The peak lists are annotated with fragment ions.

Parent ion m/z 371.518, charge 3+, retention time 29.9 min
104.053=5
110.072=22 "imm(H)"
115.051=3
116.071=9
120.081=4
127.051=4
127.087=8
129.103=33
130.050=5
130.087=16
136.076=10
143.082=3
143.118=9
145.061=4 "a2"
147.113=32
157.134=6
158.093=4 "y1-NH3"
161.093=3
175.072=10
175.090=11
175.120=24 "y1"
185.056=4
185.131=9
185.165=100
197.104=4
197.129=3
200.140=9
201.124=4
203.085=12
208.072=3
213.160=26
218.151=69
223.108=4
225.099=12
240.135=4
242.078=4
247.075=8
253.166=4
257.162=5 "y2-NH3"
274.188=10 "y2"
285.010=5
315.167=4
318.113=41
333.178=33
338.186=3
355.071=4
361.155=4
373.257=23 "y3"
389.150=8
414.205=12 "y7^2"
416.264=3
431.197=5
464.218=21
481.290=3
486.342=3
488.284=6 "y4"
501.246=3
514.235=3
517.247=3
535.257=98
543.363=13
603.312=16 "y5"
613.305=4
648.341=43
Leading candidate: DGLSHDDVVR - 0.90
Elemental formula: C45H73N15O18 | Calculated monoisotopic mass: 1111.5258 Da | Protein: Hmx1p (HMX1, Q5AB97) | Protein positions: 180-189

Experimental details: Organism: Candida albicans. The sample: material: isolated mitochondria; extract: FASP trypsin digest. Digestion enzyme: trypsin. MS instrument: LTQ Orbitrap Elite | fragmentation: HCD.